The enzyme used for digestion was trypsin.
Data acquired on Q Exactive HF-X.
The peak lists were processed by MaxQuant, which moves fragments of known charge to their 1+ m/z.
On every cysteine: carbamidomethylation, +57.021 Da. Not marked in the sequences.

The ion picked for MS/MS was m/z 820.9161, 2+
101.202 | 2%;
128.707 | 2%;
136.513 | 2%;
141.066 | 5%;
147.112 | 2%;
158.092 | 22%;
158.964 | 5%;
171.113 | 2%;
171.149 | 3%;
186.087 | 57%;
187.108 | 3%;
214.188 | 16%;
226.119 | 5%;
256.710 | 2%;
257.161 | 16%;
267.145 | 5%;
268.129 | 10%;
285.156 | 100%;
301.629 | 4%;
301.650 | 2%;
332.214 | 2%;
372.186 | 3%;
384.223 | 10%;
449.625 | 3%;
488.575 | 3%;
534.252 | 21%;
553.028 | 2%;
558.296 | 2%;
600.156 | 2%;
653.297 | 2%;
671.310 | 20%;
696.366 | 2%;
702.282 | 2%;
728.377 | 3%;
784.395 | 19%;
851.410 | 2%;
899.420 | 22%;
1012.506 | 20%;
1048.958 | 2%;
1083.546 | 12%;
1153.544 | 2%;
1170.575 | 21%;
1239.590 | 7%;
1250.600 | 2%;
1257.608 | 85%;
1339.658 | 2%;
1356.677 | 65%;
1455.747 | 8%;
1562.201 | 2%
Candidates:
- NAVVSSAIDLHGENSK, 0.99
Theoretical neutral mass: 1639.8166 Da; Precursor error: +0.7 ppm; Explained intensity: 88%; Bonds covered: 11 of 15; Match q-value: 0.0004; Observed mass: 1639.818 Da; Stretches of unproven order: N1-A2, G12-S15
Ion assignments:
285.156,b3
1257.608,y12
1356.677,y13
186.087,b2
899.420,y8
158.092,a2
534.252,y5
1170.575,y11
1012.506,y9
671.310,y6
784.395,y7
257.161,a3
1083.546,y10
384.223,b4
268.129,b3-NH3
1455.747,y14
1239.590,y12-H2O
267.145,b3-H2O
728.377,y14++
187.108,int VS
1339.658,y13-NH3
1153.544,y11-NH3
147.112,y1
653.297,y6-H2O
171.113,int AV